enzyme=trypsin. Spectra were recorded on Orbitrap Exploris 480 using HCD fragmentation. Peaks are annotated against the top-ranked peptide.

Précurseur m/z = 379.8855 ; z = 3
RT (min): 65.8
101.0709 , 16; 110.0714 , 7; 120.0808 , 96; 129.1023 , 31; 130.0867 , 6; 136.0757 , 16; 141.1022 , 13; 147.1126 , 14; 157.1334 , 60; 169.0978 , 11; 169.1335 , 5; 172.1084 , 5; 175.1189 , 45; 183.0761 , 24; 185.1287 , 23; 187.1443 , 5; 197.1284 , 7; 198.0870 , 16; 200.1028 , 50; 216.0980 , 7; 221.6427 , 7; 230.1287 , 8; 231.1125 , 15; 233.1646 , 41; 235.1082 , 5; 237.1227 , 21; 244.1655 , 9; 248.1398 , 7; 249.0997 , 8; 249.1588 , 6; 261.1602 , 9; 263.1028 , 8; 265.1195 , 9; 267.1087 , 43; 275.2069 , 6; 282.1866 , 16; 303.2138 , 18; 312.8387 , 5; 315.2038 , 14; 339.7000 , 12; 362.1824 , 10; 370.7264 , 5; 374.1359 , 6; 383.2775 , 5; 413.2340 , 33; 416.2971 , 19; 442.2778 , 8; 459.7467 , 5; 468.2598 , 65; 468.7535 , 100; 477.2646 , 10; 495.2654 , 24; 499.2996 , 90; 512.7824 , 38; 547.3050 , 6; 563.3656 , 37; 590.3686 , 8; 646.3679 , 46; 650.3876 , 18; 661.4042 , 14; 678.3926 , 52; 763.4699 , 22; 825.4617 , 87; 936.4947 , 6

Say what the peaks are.
101.07 (immonium Q), 120.08 (immonium F), 157.13 (a2), 172.11 (internal AQ-28), 175.12 (y1), 185.13 (b2), 200.10 (internal AQ), 233.16 (internal FL-28), 235.11 (internal FD-28), 261.16 (internal FL), 263.10 (internal FD), 282.19 (y4^2+), 303.21 (y2), 339.70 (y5^2+), 413.23 (y6^2+), 416.30 (y3), 468.26 (y7-18^2+), 468.75 (y7-17^2+), 477.26 (y7^2+), 512.78 (y8^2+), 563.37 (y4), 678.39 (y5), 825.46 (y6), 936.49 (y7-17)

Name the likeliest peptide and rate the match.
LAQFDFLKR
How sure: very strong
Other contenders: none close

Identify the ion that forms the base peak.
m/z 468.7535 is y7-17^2+: the last 7 residues (QFDFLKR), charge 2+ after loss of ammonia.

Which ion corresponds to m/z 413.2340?
What appears at m/z 413.2340 is y6^2+, namely the last 6 residues (FDFLKR), charge 2+.

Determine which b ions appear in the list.
b2.